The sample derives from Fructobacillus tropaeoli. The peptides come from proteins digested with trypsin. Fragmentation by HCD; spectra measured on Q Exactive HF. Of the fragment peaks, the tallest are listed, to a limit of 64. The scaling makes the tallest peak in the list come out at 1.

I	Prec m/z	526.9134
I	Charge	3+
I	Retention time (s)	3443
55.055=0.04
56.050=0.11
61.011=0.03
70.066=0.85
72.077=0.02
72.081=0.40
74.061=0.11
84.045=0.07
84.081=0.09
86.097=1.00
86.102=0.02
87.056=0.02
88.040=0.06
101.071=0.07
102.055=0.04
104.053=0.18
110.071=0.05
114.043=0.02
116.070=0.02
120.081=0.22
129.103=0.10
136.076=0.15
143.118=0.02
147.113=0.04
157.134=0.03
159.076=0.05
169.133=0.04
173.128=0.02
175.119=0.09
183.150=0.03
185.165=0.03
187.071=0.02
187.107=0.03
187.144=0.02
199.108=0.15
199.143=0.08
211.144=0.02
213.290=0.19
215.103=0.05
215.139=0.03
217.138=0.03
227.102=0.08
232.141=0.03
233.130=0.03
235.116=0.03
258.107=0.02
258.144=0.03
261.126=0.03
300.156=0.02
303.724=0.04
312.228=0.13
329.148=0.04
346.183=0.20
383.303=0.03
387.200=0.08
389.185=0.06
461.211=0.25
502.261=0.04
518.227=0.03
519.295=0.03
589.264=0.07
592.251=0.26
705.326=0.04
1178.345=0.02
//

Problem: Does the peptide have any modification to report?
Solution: Yes. Reportable: oxidation on M1.

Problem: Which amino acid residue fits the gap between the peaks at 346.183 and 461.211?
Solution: A gap of 115.028 fits aspartate (D), residue mass 115.027.

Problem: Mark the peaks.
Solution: 72.081 (imm(V)); 84.045 (imm(E-18)); 86.097 (imm(L/I)); 87.056 (imm(N)); 88.040 (imm(D)); 101.071 (imm(Q)); 102.055 (imm(E)); 104.053 (imm(M)); 159.076 (internal DA-28); 175.119 (y1); 187.071 (internal DA); 187.107 (internal VD-28); 215.103 (internal VD); 232.141 (y2); 233.130 (a2); 258.107 (internal QE); 261.126 (b2); 300.156 (internal EAV); 329.148 (internal QEA); 346.183 (y3); 389.185 (b3); 461.211 (y4); 518.227 (b4); 589.264 (b5); 592.251 (y5)

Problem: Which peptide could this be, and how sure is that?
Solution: M(ox)LQEAVDALMDNGR 0.99

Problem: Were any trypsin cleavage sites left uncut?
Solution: No missed sites.

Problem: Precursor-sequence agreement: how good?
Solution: m/z (calc) = 526.9132; error = +0.4 ppm.

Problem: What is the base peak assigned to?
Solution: m/z 86.097 = imm(L/I); the immonium ion of leucine or isoleucine.

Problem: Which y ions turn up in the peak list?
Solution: y1, y2, y3, y4 and y5.